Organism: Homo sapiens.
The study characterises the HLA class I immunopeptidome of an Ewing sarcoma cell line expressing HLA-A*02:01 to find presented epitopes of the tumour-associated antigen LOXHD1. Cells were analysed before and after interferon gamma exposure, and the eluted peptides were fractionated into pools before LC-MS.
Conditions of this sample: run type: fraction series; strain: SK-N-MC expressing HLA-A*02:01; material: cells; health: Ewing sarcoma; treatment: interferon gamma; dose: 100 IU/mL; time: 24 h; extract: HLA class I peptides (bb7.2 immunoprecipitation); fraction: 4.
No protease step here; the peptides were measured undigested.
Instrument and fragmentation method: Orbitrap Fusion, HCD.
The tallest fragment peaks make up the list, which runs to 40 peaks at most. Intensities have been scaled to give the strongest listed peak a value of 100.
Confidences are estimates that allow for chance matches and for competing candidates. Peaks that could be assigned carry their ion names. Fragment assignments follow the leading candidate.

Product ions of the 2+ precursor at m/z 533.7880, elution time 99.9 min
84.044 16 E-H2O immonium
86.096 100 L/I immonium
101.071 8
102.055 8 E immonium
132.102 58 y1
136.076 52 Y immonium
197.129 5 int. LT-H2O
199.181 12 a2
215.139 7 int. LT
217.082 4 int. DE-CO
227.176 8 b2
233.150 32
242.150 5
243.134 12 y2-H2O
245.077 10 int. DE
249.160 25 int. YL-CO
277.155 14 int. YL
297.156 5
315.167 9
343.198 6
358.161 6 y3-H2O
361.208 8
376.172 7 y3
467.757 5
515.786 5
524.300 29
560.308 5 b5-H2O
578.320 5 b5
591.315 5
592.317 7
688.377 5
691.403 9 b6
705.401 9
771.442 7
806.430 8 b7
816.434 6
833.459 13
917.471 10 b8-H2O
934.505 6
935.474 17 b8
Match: LLTSYLDEL [almost certain, 99%]
Modified residues: none | Intensity explained: 70% | Cleavages seen: 5 of 8 | From protein: E3 ubiquitin-protein ligase UBR4 (UBR4, Q5T4S7) | Protein positions: 4165-4173 | Organism: Homo sapiens | Observed mass: 1065.561 Da